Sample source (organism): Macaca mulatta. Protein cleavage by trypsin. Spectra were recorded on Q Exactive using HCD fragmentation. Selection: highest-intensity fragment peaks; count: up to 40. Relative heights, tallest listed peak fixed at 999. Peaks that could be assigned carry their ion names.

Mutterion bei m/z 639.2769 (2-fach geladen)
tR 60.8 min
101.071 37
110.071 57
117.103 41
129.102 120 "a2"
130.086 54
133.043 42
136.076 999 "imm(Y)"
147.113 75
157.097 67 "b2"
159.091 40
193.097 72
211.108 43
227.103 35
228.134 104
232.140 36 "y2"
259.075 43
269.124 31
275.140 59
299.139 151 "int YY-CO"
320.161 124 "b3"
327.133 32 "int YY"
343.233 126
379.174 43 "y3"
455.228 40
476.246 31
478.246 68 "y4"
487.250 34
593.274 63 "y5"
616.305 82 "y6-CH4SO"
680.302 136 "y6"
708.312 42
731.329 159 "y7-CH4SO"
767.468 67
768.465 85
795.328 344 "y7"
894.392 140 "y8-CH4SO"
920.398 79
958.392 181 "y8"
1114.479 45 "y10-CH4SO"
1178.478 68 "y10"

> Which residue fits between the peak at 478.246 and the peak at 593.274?
A difference of 115.028 is observed; it matches aspartate (D), residue mass 115.027.

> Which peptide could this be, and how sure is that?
{"VGYYDSDVM(ox)GR": "secure"}

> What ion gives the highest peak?
m/z 136.076 is identified as imm(Y), representing the immonium ion of tyrosine.

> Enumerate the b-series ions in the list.
b2 and b3.

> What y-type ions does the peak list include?
y2, y3, y4, y5, y6, y7, y8 and y10.